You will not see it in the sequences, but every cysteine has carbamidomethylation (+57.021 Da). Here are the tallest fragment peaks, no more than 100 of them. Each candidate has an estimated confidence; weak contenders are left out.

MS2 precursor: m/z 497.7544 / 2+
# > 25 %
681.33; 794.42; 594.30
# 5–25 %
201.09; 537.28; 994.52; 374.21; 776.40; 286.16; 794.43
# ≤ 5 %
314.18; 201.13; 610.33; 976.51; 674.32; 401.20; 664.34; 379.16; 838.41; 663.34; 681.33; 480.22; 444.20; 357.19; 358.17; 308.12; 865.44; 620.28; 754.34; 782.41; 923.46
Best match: AEISGYAQR (0.99)
PTMs: none
Calculated mass: 993.4880 Da
Explained intensity: 84%
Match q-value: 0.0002
Measured neutral mass: 993.494 Da
Order not shown by the fragments: A7-R9
Peak identities: 201.09 b2, 201.13 internal-IS, 308.12 internal-SGY, 314.18 b3, 357.19 y3-NH3, 374.21 y3, 379.16 internal-SGYA, 401.20 b4, 537.28 y4, 594.30 y5, 674.32 b7-H2O, 681.33 y6, 776.40 y7-H2O, 794.42 y7, 923.46 y8

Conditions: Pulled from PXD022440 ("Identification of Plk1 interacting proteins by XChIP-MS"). The origin of the sample is Xenopus laevis. The study asks which chromatin-bound and nuclear proteins interact with Polo-like kinase 1 during unperturbed DNA replication in Xenopus egg extracts. Sperm nuclei replicated in extract for 15 or 60 minutes were cross-linked, their chromatin was sheared, and it was immunoprecipitated with anti-Plk1 or pre-immune control serum before shotgun proteomics. Sample conditions: material: chromatin immunoprecipitate from sperm nuclei replicated in egg extract; extract: formaldehyde cross-linked chromatin immunoprecipitation, in-gel tryptic digest. Digestion enzyme: trypsin. The instrument in this experiment was TripleTOF 4600.